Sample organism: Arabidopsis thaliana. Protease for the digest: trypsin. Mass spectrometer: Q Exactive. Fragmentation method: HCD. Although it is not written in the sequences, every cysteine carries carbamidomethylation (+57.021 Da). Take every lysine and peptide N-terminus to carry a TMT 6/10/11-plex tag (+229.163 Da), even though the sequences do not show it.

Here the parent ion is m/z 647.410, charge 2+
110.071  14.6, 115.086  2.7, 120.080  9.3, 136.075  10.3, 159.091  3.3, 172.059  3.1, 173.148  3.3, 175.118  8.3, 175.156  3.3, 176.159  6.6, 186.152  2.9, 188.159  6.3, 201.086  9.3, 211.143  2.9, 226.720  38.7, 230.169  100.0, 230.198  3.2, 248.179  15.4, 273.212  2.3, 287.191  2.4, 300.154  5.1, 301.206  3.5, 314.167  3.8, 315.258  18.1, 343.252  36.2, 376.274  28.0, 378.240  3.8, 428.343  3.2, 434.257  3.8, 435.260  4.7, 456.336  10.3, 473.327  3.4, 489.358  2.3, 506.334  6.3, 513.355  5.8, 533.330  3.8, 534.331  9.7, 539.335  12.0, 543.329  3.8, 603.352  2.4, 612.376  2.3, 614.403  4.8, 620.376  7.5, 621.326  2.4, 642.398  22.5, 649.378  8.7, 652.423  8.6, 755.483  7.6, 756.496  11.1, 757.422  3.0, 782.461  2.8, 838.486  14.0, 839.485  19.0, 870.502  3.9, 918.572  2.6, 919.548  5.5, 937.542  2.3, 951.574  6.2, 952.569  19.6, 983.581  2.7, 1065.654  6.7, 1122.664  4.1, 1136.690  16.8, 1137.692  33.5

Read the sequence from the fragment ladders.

The precursor at m/z 647.410 with charge 2+ has a neutral mass of 1292.805 Da.

The y ions, taken from the C-terminus, build up from water plus a proton (19.018):
y1 376.274: +357.256 = K(+229.16)
y2 539.335: +163.061 = Y
y3 652.423: +113.088 = L/I
y ion 838.486: +186.063 = possibly W, or A + D, or E + G
y ion 951.574: +113.088 = L/I
Between the last y ion and the whole peptide (MH+): 342.24 = L/I with the terminal +229.16

Reading from the N-terminal end, the b series starts at a proton (1.007):
b1 343.252: +342.245 = L/I with the terminal +229.16
b2 456.336: +113.084 = L/I
b3 513.355: +57.019 = G
b4 642.398: +129.043 = E
b5 755.483: +113.085 = L/I
End of the b ladder to MH+ - H2O: 520.32 = possibly K(+229.16) + Y

The match is the peptide LIGELYK. Its calculated mass is 1292.811 Da. The mass differences alone cannot distinguish L from I.

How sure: 99%
Annotated peaks:
- 136.075: immonium Y
- 230.169: whole tag
- 300.154: int IGE
- 315.258: a(1)
- 343.252: b(1)
- 376.274: y(1)
- 428.343: a(2)
- 456.336: b(2)
- 513.355: b(3)
- 539.335: y(2)
- 614.403: a(4)
- 642.398: b(4)
- 652.423: y(3)
- 755.483: b(5)
- 838.486: y(5)
- 951.574: y(6)